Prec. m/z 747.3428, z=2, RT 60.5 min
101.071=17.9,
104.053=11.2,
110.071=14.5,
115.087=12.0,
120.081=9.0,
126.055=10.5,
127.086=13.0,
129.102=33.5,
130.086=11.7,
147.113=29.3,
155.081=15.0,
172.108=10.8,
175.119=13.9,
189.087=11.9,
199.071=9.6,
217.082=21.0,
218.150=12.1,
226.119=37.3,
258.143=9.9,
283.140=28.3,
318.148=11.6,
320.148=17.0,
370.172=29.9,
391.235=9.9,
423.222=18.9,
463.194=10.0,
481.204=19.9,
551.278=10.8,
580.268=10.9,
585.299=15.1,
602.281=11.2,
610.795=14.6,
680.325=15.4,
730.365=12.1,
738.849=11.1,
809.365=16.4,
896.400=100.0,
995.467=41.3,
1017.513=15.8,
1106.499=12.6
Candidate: ESGPQVSEEQFEK, probability 99%
PTMs: none
Molecular formula: C63H96N16O26
Precursor mass error: +1.9 ppm
Backbone bonds with an ion: 9 of 12
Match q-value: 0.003
Source protein: Aldehyde dehydrogenase (DPMN_143499, A0A9D4GH85)
Residues: 336-348
Measured neutral mass: 1492.671 Da
Peptide ends: one end was not made by the enzyme
Order taken from the database: E1-S2, P4-Q5, F11-E12
Fragment annotation: immonium Q = 101.071, immonium F = 120.081, GP-CO internal = 127.086, y1-H2O+ = 129.102, y1-NH3+ = 130.086, y1+ = 147.113, GP internal = 155.081, a2+ = 189.087, b2-H2O+ = 199.071, b2+ = 217.082, PQ internal = 226.119, y2-H2O+ = 258.143, GPQ internal = 283.140, SGPQ internal = 370.172, y3+ = 423.222, b5-H2O+ = 481.204, y4+ = 551.278, b6-H2O+ = 580.268, y10-NH3++ = 602.281, y10++ = 610.795, y5+ = 680.325, y6+ = 809.365, y7+ = 896.400, y8+ = 995.467, y9-NH3+ = 1106.499

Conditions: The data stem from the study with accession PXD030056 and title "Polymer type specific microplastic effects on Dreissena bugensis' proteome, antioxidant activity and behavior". Source organism: Dreissena rostriformis bugensis. Conditions of this sample: material: digestive gland. Protease: trypsin. Analysis was carried out on Q Exactive HF-X.